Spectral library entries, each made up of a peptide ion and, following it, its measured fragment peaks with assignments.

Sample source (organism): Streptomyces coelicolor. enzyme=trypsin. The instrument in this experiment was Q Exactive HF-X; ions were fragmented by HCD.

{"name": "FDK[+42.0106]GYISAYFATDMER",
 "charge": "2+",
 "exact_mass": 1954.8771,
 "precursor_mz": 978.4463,
 "mass_to_charge": [110.072, 120.081, 126.091, 129.102, 132.276, 136.076, 143.118, 175.119, 189.124, 221.092, 228.134, 235.105, 245.161, 246.144, 256.128, 263.102, 280.129, 286.139, 287.138, 304.160, 314.133, 325.151, 334.177, 343.161, 353.145, 363.202, 371.155, 387.201, 391.197, 415.196, 433.208, 435.201, 444.224, 472.218, 476.287, 478.229, 488.212, 490.229, 500.212, 504.284, 506.224, 550.227, 551.247, 607.286, 608.273, 619.309, 625.298, 630.286, 635.279, 651.275, 653.292, 721.355, 722.313, 738.386, 748.359, 766.374, 869.381, 1032.445, 1103.483, 1172.494, 1190.514, 1303.599, 1466.658, 1523.684],
 "h": [63, 244, 965, 44, 38, 95, 110, 271, 29, 36, 187, 37, 50, 42, 34, 53, 88, 147, 31, 47, 34, 39, 45, 200, 43, 82, 141, 30, 341, 61, 392, 356, 30, 107, 60, 96, 35, 253, 29, 43, 121, 97, 94, 45, 68, 35, 182, 42, 53, 137, 202, 35, 244, 33, 27, 48, 330, 373, 302, 34, 999, 470, 107, 244],
 "ann": ["", "imm F", "imm K(ac)-NH3", "", "", "imm Y", "imm K(ac)", "y1", "", "internal-GY", "internal-K[+42.0106]G", "a2", "", "", "", "b2", "", "internal-DK[+42.0106]", "y2-NH3", "y2", "", "", "internal-GYI", "internal-DK[+42.0106]G", "", "", "", "", "internal-K[+42.0106]GY", "b3-H2O", "b3", "y3", "", "b4-H2O", "", "", "", "b4", "", "internal-K[+42.0106]GYI", "internal-DK[+42.0106]GY", "y4", "", "", "", "", "a5", "", "b5-H2O", "y5", "b5", "", "y6", "a6", "b6-H2O", "b6", "y7", "y8", "y9", "y10-H2O", "y10", "y11", "y12", "y13"]}
Reliability: very high, 99%

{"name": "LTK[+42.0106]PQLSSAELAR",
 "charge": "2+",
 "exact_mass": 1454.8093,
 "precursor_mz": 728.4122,
 "mass_to_charge": [101.071, 110.071, 115.087, 119.061, 119.172, 120.081, 126.091, 129.102, 136.076, 143.118, 159.092, 169.133, 171.112, 175.119, 187.144, 197.128, 198.124, 200.103, 201.123, 214.154, 215.138, 226.118, 228.133, 232.166, 240.170, 243.134, 246.155, 254.148, 268.164, 272.160, 282.144, 292.152, 339.202, 341.217, 343.161, 349.221, 353.179, 359.239, 367.233, 385.244, 396.224, 478.761, 488.278, 509.304, 527.781, 536.292, 559.323, 621.345, 646.352, 711.349, 713.341, 733.383, 753.364, 831.432, 846.467, 897.473, 957.503, 974.525, 1036.533, 1053.560, 1054.561, 1071.577, 1071.788, 1241.682],
 "h": [16, 45, 16, 40, 15, 17, 589, 29, 30, 72, 11, 12, 17, 69, 29, 63, 18, 22, 10, 90, 25, 100, 18, 13, 12, 17, 17, 24, 33, 29, 63, 11, 36, 19, 10, 11, 12, 34, 401, 50, 23, 17, 15, 13, 33, 154, 21, 110, 52, 15, 11, 191, 12, 13, 146, 12, 23, 78, 11, 22, 29, 999, 13, 35],
 "ann": ["imm Q", "", "", "", "", "", "imm K(ac)-NH3", "", "", "imm K(ac)", "", "", "", "y1", "a2", "b2-H2O", "internal-PQ-CO", "", "internal-LS", "", "b2", "internal-PQ", "", "", "internal-K[+42.0106]P-CO", "internal-EL", "y2", "internal-TK[+42.0106]-H2O", "internal-K[+42.0106]P", "internal-TK[+42.0106]", "", "", "internal-PQL", "", "", "", "", "y3", "b3-H2O", "b3", "internal-K[+42.0106]PQ", "y9-H2O²⁺", "y4", "internal-K[+42.0106]PQL", "y10-NH3²⁺", "y10²⁺", "y5", "y11²⁺", "y6", "", "", "y7", "", "", "y8", "", "y9-NH3", "y9", "", "y10-H2O", "y10-H2O M+1", "y10", "", "y11"]}
Reliability: very high, 99%

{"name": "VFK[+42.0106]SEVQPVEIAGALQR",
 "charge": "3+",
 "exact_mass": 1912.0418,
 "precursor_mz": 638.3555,
 "mass_to_charge": [101.071, 102.055, 110.071, 115.087, 120.081, 126.091, 129.066, 129.102, 130.065, 136.076, 143.117, 157.133, 159.091, 169.133, 171.149, 175.118, 185.127, 197.128, 215.138, 217.133, 219.149, 228.133, 229.116, 233.163, 242.149, 247.143, 258.144, 286.150, 303.176, 318.180, 326.170, 352.702, 375.200, 387.191, 416.261, 417.249, 430.731, 479.254, 486.260, 487.302, 490.279, 504.282, 508.291, 527.302, 534.249, 544.319, 615.358, 621.317, 633.321, 714.382, 728.438, 732.393, 755.348, 761.386, 780.380, 827.335, 839.469, 842.435, 857.484, 857.882, 860.449, 877.431, 956.554, 1053.603],
 "h": [300, 90, 170, 113, 420, 545, 77, 108, 78, 263, 99, 71, 182, 713, 97, 348, 67, 356, 74, 70, 103, 101, 68, 76, 76, 70, 72, 68, 75, 132, 476, 63, 63, 77, 111, 360, 79, 59, 112, 106, 100, 80, 98, 104, 91, 999, 863, 84, 394, 121, 502, 270, 79, 72, 70, 86, 85, 72, 941, 89, 353, 151, 117, 459],
 "ann": ["imm Q", "imm E", "", "", "imm F", "imm K(ac)-NH3", "internal-AG", "", "", "", "imm K(ac)", "internal-IA-CO", "", "internal-PV-CO", "", "y1", "internal-IA", "internal-PV", "", "", "a2", "internal-VQ", "internal-EV", "", "internal-LQ", "b2", "internal-K[+42.0106]S", "y2-NH3", "y2", "internal-FK[+42.0106]", "internal-PVE", "", "", "", "y3", "b3", "b7²⁺", "b8²⁺", "", "y4", "", "b4", "", "y10²⁺", "", "y5", "y6", "", "b5", "b6-H2O", "y7", "b6", "", "", "", "", "y8-H2O", "b7-H2O", "y8", "", "b7", "", "y9", "y10"]}
Reliability: very high, 98%

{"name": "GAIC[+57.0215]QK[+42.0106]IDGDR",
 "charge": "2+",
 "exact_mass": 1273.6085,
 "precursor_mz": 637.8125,
 "mass_to_charge": [101.071, 110.071, 120.081, 126.091, 127.086, 129.066, 129.102, 131.118, 133.043, 136.076, 143.118, 157.134, 175.119, 178.064, 197.128, 214.155, 242.150, 246.127, 257.095, 259.176, 272.070, 272.171, 273.133, 274.121, 282.144, 289.096, 290.145, 299.171, 301.129, 306.123, 311.171, 333.155, 338.101, 347.167, 366.096, 402.180, 428.219, 442.175, 454.217, 459.201, 462.193, 476.212, 499.720, 508.235, 517.239, 543.327, 572.287, 575.278, 590.252, 700.341, 718.352, 744.327, 745.383, 761.349, 855.431, 856.417, 873.442, 876.389, 891.391, 975.455, 998.441, 1016.449, 1033.473, 1146.554],
 "h": [136, 375, 106, 415, 62, 98, 102, 131, 344, 99, 45, 63, 508, 130, 72, 47, 240, 59, 42, 90, 41, 58, 60, 150, 176, 280, 51, 63, 88, 65, 57, 60, 176, 917, 134, 95, 71, 58, 71, 232, 662, 50, 72, 113, 326, 39, 93, 676, 199, 42, 39, 108, 765, 50, 100, 269, 625, 83, 101, 69, 42, 106, 999, 69],
 "ann": ["a2", "", "", "imm K(ac)-NH3", "", "b2", "", "", "imm C(cam)", "", "imm K(ac)", "", "y1", "", "", "a3", "b3", "internal-IC[+57.0215]-CO", "", "", "", "", "", "internal-IC[+57.0215]", "", "internal-C[+57.0215]Q", "y2", "internal-QK[+42.0106]", "", "", "", "", "", "y3", "", "b4", "y7-H2O²⁺", "", "", "internal-C[+57.0215]QK[+42.0106]", "y4", "", "", "y8-H2O²⁺", "y8²⁺", "", "internal-IC[+57.0215]QK[+42.0106]", "y5", "", "b6", "", "", "y6", "", "y7-H2O", "y7-NH3", "y7", "", "", "", "", "y8-NH3", "y8", "y9"]}
Reliability: very high, 99%

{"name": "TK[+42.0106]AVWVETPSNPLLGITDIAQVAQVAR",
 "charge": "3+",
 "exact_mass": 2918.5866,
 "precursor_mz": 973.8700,
 "mass_to_charge": [126.091, 143.118, 159.091, 171.112, 175.119, 183.149, 211.144, 246.156, 272.160, 281.124, 286.155, 299.135, 299.171, 301.190, 324.227, 325.187, 330.165, 341.217, 343.197, 345.224, 381.251, 387.187, 400.180, 414.271, 424.254, 442.265, 456.258, 473.282, 481.276, 500.271, 509.272, 527.294, 544.320, 600.353, 610.329, 619.311, 622.356, 628.344, 643.388, 668.338, 676.846, 679.378, 709.406, 711.393, 727.413, 771.446, 792.460, 825.449, 838.441, 842.483, 856.454, 858.442, 939.493, 955.568, 957.503, 1008.535, 1070.595, 1171.641, 1238.612, 1255.631, 1284.728, 1341.747, 1454.829, 1664.959],
 "h": [306, 76, 93, 90, 412, 293, 220, 354, 565, 262, 74, 339, 70, 66, 124, 86, 111, 86, 906, 260, 109, 70, 71, 180, 83, 653, 111, 502, 87, 73, 172, 75, 663, 95, 219, 101, 138, 385, 361, 88, 196, 144, 143, 67, 287, 548, 72, 68, 107, 913, 203, 89, 195, 387, 397, 84, 475, 999, 99, 165, 185, 899, 216, 68],
 "ann": ["imm K(ac)-NH3", "imm K(ac)", "imm W", "internal-AV", "y1", "internal-PL-CO", "internal-PL", "y2", "b2", "internal-PSN-H2O", "internal-VW", "internal-PSN", "internal-AQV", "", "internal-PLL", "b3-H2O", "internal-VET", "internal-K[+42.0106]AV", "b3", "y3", "internal-PLLG", "internal-GITD", "internal-TPSN", "a4", "b4-H2O", "b4", "y4-NH3", "y4", "", "", "internal-PSNPL", "y5-NH3", "y5", "a5", "b5-H2O", "b11-H2O²⁺", "internal-PSNPLL", "b5", "y6", "b12-NH3²⁺", "b12²⁺", "", "b6-H2O", "", "b6", "y7", "", "y8-NH3", "b7-H2O", "y8", "b7", "", "b8-H2O", "y9", "b8", "", "y10", "y11", "b11-NH3", "b11", "y12", "y13", "y14", "y16"]}
Reliability: very high, 99%

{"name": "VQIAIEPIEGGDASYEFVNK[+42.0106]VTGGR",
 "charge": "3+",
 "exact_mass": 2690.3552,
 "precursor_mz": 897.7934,
 "mass_to_charge": [110.072, 117.102, 120.081, 126.091, 136.076, 157.134, 171.113, 175.119, 183.149, 185.128, 200.139, 211.108, 211.143, 213.160, 219.149, 223.107, 228.134, 232.140, 242.150, 243.133, 251.102, 277.118, 285.156, 288.202, 289.161, 293.112, 298.212, 313.187, 314.169, 340.186, 341.111, 341.219, 357.176, 359.119, 384.221, 390.209, 409.243, 412.255, 413.252, 426.276, 427.256, 489.278, 500.282, 525.340, 526.335, 541.299, 555.314, 569.255, 613.371, 640.292, 654.383, 659.384, 680.268, 709.315, 727.323, 756.400, 773.426, 872.498, 1019.577, 1019.975, 1068.607, 1148.613, 1311.672, 1398.703],
 "h": [57, 144, 265, 397, 522, 56, 54, 172, 197, 156, 57, 146, 114, 54, 58, 82, 999, 131, 70, 124, 54, 64, 104, 209, 498, 97, 102, 95, 87, 200, 62, 357, 55, 81, 65, 791, 58, 453, 112, 60, 85, 543, 155, 220, 74, 177, 75, 192, 82, 89, 260, 222, 60, 92, 79, 57, 774, 411, 460, 92, 59, 320, 170, 128],
 "ann": ["", "", "imm F", "imm K(ac)-NH3", "imm Y", "internal-IA-CO", "", "y1", "internal-PI-CO", "internal-IA", "a2", "b2-NH3", "internal-PI", "", "", "internal-SY-CO", "b2", "y2", "internal-QI", "internal-IE", "internal-SY", "internal-EF", "internal-NK[+42.0106]", "", "y3", "internal-YE", "internal-IAI", "internal-QIA", "internal-AIE", "internal-IEP", "", "b3", "internal-IEGG", "internal-EGGD", "", "y4", "", "b4", "", "", "internal-IAIE", "y5", "", "b5", "", "", "", "internal-PIEGGD", "", "", "b6", "y6", "", "", "", "y7-NH3", "y7", "y8", "", "", "", "y10", "y11", "y12"]}
Reliability: very high, 99%